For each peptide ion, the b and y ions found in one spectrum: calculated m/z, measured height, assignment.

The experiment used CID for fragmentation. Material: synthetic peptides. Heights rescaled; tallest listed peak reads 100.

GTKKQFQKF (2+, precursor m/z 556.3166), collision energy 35
294.181 : 14 = y2
409.730 : 2 = b7++
415.266 : 4 = b4
422.240 : 3 = y3
473.777 : 100 = b8++
477.282 : 21 = y7++
527.806 : 5 = y8++
543.325 : 7 = b5
569.308 : 5 = y4
690.393 : 9 = b6
697.367 : 7 = y5
818.452 : 21 = b7
825.462 : 9 = y6
953.557 : 2 = y7

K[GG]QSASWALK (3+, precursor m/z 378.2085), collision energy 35
130.602 : 18 = y2++
147.113 : 12 = y1
166.121 : 2 = y3++
186.106 : 25 = b2++
229.622 : 17 = b3++
259.160 : 35 = y4++
260.197 : 27 = y2
265.140 : 58 = b4++
302.676 : 47 = y5++
308.656 : 42 = b5++
331.234 : 81 = y3
338.195 : 23 = y6++
371.204 : 47 = b2
381.711 : 6 = y7++
401.696 : 28 = b6++
437.214 : 32 = b7++
445.740 : 17 = y8++
458.236 : 15 = b3
493.756 : 20 = b8++
517.313 : 49 = y4
529.273 : 33 = b4
604.345 : 100 = y5
616.305 : 14 = b5
675.382 : 23 = y6
762.414 : 36 = y7

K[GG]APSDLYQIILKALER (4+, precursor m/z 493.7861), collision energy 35
304.162 : 4 = y2
307.151 : 2 = b5++
308.692 : 6 = y5++
314.182 : 10 = b2
319.215 : 2 = y8+++
361.901 : 12 = y9+++
363.693 : 18 = b6++
365.235 : 9 = y6++
411.235 : 2 = b3
416.255 : 43 = y10+++
417.246 : 8 = y3
421.777 : 39 = y7++
445.224 : 14 = b7++
453.950 : 27 = y11+++
478.319 : 43 = y8++
488.283 : 7 = y4
509.254 : 9 = b8++
519.300 : 6 = b13+++
542.348 : 82 = y9++
553.654 : 29 = y14+++
556.994 : 6 = b14+++
565.796 : 9 = b9++
600.008 : 1 = b15+++
613.294 : 35 = b5
616.378 : 1 = y5
622.338 : 6 = b10++
623.880 : 100 = y10++
678.880 : 5 = b11++
680.422 : 13 = y11++
726.378 : 23 = b6
729.462 : 1 = y6
737.935 : 4 = y12++
742.927 : 1 = b12++
778.446 : 4 = b13++
781.451 : 2 = y13++
829.977 : 8 = y14++
889.441 : 3 = b7
1017.500 : 1 = b8

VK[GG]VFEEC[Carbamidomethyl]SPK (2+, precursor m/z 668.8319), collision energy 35
244.166 : 4 = y2
331.198 : 4 = y3
342.214 : 21 = b2
423.721 : 1 = b6++
441.282 : 21 = b3
491.228 : 9 = y4
588.350 : 6 = b4
619.298 : 19 = y9++
620.271 : 19 = y5
717.393 : 6 = b5
749.313 : 17 = y6
846.436 : 5 = b6
896.382 : 65 = y7
995.450 : 100 = y8
1006.466 : 3 = b7
1093.498 : 6 = b8

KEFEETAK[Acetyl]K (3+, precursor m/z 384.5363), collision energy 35
129.576 : 10 = b2++
147.113 : 11 = y1
194.631 : 6 = y3++
245.155 : 37 = y4++
258.145 : 7 = b2
267.632 : 10 = b4++
309.676 : 28 = y5++
317.218 : 20 = y2
332.153 : 49 = b5++
374.198 : 100 = y6++
388.255 : 10 = y3
405.213 : 11 = b3
418.195 : 9 = b7++
447.732 : 4 = y7++
489.303 : 62 = y4
503.248 : 30 = b8++
512.253 : 14 = y8++
534.256 : 27 = b4
618.346 : 6 = y5
663.298 : 30 = b5
764.346 : 3 = b6

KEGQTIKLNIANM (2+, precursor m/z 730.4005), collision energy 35
258.145 : 4 = b2
264.101 : 12 = y2
315.166 : 5 = b3
335.138 : 8 = y3
443.225 : 11 = b4
448.222 : 5 = y4
449.771 : 2 = b8++
458.768 : 1 = y8++
506.793 : 7 = b9++
509.292 : 7 = y9++
544.273 : 9 = b5
562.265 : 9 = y5
563.335 : 22 = b10++
573.321 : 6 = y10++
598.854 : 56 = b11++
601.832 : 2 = y11++
655.875 : 85 = b12++
657.357 : 100 = b6
666.353 : 24 = y12++
675.349 : 24 = y6
785.452 : 32 = b7
803.444 : 60 = y7
898.536 : 33 = b8
916.528 : 20 = y8
1012.579 : 27 = b9
1017.576 : 23 = y9
1125.663 : 37 = b10
1145.635 : 4 = y10
1196.700 : 45 = b11
1202.656 : 30 = y11
1331.699 : 27 = y12

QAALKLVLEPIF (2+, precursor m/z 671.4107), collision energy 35
200.103 : 2 = b2
271.140 : 3 = b3
279.170 : 9 = y2
376.223 : 75 = y3
384.224 : 3 = b4
419.281 : 1 = b8++
483.803 : 3 = b9++
505.266 : 46 = y4
512.319 : 13 = b5
532.329 : 23 = b10++
536.344 : 5 = y9++
571.863 : 8 = y10++
588.871 : 75 = b11++
607.381 : 8 = y11++
618.350 : 34 = y5
625.403 : 17 = b6
717.418 : 8 = y6
724.472 : 21 = b7
830.502 : 15 = y7
837.556 : 48 = b8
958.597 : 11 = y8
966.598 : 100 = b9
1063.651 : 1 = b10
1071.681 : 5 = y9
1142.718 : 7 = y10
1176.735 : 3 = b11

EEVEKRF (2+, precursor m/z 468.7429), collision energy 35
259.092 : 18 = b2
322.187 : 27 = y2
339.700 : 73 = y5++
386.203 : 100 = b6++
404.222 : 27 = y6++
450.282 : 73 = y3
579.325 : 45 = y4
678.393 : 45 = y5